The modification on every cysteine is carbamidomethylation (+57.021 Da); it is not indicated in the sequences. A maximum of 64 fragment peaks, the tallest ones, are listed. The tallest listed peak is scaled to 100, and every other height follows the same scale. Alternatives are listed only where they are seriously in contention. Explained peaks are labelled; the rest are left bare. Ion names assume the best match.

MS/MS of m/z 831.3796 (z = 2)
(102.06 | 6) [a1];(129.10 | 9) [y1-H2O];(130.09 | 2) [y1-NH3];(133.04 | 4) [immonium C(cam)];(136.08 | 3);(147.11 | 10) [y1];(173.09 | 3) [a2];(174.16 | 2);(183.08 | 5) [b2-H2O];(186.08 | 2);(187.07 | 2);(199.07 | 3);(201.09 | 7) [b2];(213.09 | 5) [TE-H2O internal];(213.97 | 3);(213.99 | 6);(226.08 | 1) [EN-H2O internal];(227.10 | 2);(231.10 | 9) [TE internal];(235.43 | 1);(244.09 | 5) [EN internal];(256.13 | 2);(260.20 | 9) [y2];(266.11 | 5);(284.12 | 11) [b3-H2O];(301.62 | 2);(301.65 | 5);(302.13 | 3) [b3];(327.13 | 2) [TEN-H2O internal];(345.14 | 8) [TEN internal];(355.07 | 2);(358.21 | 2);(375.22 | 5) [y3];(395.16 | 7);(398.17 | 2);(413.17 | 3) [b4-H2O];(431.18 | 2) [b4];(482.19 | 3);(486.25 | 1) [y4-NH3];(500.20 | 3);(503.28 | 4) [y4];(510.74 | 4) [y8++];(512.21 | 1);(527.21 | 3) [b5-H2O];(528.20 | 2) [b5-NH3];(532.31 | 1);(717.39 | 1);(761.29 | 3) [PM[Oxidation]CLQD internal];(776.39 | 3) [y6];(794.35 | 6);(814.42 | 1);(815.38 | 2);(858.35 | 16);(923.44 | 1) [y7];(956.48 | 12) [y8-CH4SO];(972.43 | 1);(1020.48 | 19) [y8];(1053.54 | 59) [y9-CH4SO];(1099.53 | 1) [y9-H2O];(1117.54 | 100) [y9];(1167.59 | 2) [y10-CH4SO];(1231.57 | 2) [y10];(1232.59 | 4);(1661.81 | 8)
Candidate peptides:
1. EATENPPM[Oxidation]CLQDIK	99%
Molecular formula: C68H112N18O26S2
Bond coverage: 11 of 13
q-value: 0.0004
Residues the ladder does not order: E1-A2, C9-L10

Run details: The sample originates from Xenopus laevis. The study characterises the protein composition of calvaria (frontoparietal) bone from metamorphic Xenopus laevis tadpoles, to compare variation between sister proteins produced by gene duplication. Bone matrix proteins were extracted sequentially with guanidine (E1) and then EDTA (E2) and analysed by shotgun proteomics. Recorded for this sample: material: calvaria bone (frontoparietal); time: stage NF60 (metamorphic tadpole). Protease for the digest: trypsin. For these measurements the instrument was Q Exactive HF-X. Fragment m/z values are singly charged equivalents where a charge could be assigned, and as recorded otherwise.